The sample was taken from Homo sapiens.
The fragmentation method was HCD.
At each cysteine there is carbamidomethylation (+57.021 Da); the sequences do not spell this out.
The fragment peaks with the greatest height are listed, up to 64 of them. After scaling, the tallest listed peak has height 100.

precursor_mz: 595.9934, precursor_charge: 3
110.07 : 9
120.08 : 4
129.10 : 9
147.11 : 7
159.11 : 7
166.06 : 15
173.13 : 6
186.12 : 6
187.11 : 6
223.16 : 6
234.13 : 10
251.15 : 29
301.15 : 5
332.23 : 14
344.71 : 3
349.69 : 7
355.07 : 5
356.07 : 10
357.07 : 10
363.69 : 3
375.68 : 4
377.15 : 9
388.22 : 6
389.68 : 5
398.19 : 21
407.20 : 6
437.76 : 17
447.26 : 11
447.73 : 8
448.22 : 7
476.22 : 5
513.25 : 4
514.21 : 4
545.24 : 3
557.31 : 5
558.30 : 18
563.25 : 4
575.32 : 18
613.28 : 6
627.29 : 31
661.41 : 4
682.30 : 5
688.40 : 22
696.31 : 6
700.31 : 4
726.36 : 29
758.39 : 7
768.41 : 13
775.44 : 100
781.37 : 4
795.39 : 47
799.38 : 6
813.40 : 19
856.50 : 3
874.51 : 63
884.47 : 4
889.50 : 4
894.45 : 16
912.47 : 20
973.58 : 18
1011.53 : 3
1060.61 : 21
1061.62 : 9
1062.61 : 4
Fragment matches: y(1) = 147.11, y(3) = 332.23, y(4) = 447.26, y(5) = 575.32, y(6) = 688.40, y(6)++ = 344.71, y(7) = 775.44, y(7)++ = 388.22, y(8) = 874.51, y(8)++ = 437.76, y(9) = 973.58, y(10) = 1060.61, y(14)++ = 768.41, b(2) = 251.15, b(4) = 513.25, b(5) = 627.29, b(6) = 726.36, b(6)++ = 363.69, b(7) = 813.40, b(7)++ = 407.20, b(8) = 912.47, b(9) = 1011.53, y(1)-H2O = 129.10, y(5)-H2O = 557.31, y(5)-NH3 = 558.30, y(8)-H2O = 856.50, b(7)-H2O = 795.39, b(7)-H2O++ = 398.19, b(8)-H2O = 894.45, b(8)-H2O++ = 447.73, b(8)-NH3++ = 448.22, a(2) = 223.16, a(8) = 884.47, int(VS-CO) = 159.11, int(GK) = 186.12, int(VS) = 187.11, int(NVS) = 301.15, int(FDN) = 377.15, int(FDNV) = 476.22, int(HFDN) = 514.21, imm(H) = 110.07, imm(F) = 120.08
Best match: IHFDNVSVVSLQDGKK
Conf.: firm, 99%
Formula: C79H128N22O25; Theoretical neutral mass: 1784.9421 Da; Precursor error: +9.1 ppm; Share of listed intensity explained: 83%; Protein's organism: Homo sapiens